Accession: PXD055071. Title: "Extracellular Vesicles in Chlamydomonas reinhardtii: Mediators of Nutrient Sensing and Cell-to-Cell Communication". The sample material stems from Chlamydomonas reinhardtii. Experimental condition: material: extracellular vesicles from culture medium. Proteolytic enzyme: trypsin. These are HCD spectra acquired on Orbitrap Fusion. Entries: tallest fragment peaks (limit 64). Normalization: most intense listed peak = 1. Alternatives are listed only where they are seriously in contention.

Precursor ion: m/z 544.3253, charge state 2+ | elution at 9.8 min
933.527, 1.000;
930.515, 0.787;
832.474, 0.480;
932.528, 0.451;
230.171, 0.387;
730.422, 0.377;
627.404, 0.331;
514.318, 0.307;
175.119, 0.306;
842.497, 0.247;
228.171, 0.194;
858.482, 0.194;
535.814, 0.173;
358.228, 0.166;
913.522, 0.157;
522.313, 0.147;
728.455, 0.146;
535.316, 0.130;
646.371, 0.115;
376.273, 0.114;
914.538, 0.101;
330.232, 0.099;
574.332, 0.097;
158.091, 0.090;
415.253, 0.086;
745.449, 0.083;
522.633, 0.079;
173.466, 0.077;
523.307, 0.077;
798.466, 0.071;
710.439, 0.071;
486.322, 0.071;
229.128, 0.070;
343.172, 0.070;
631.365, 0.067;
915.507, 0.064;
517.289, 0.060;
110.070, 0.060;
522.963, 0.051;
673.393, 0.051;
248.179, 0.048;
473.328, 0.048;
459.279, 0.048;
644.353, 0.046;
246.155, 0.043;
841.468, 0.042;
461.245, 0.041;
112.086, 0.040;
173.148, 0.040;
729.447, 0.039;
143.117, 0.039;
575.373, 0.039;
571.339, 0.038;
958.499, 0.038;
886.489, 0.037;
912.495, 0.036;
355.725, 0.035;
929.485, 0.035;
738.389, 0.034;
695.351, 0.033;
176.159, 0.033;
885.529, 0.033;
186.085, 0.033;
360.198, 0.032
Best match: [TMT6plex]-QGVLTNAR
Est. probability: 99%
Mods: a TMT 6/10/11-plex tag on the N-terminus
Molecular formula: C43[13C]4H83N14[15N]O14
Error: +1.1 ppm
Bonds covered: 7 of 7
Assigned peaks: {"112.086": "imm. R-17", "158.091": "y1-17", "175.119": "y1", "229.128": "y2-17", "230.171": "intact tag", "246.155": "y2", "330.232": "a1", "343.172": "y3-17", "358.228": "b1", "360.198": "y3", "415.253": "b2", "461.245": "y4", "486.322": "a3", "514.318": "b3", "535.316": "parent-18^2", "535.814": "parent-17^2", "574.332": "y5", "627.404": "b4", "673.393": "y6", "710.439": "b5-18", "728.455": "b5", "730.422": "y7", "842.497": "b6", "885.529": "a7", "913.522": "b7"}